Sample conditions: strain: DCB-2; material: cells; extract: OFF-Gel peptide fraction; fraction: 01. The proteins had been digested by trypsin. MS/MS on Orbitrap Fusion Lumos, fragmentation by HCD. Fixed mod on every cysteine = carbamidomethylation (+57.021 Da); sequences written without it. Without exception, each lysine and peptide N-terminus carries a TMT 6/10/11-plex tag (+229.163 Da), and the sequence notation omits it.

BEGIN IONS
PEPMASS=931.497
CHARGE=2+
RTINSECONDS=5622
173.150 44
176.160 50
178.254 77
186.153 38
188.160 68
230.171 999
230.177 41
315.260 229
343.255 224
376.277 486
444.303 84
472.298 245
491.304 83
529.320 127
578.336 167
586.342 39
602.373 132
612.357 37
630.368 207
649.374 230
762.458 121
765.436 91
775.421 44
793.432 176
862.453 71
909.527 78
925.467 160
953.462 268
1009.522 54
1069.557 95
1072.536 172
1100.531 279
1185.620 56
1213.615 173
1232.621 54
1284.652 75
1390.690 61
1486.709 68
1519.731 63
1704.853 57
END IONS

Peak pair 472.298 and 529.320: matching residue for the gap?
They sit 57.022 apart, and that matches glycine (G) (residue mass 57.021).

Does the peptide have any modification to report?
No, none to report.

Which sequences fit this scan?
IEGTYCFIASDK
Certainty: firm

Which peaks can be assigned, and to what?
mz,ion
230.171,intact tag
376.277,y1
1100.531,b7
953.462,b6
472.298,b2
649.374,y4
315.260,a1
343.255,b1
630.368,b4
793.432,b5
1213.615,b8
1072.536,a7
578.336,y3
925.467,a6
602.373,a4
529.320,b3
762.458,y5
1069.557,y7
765.436,a5
444.303,a2
491.304,y2
909.527,y6
1284.652,b9
1486.709,b11
1519.731,y11
1390.690,y10
1185.620,a8
1232.621,y8
775.421,b5-H2O
612.357,b4-H2O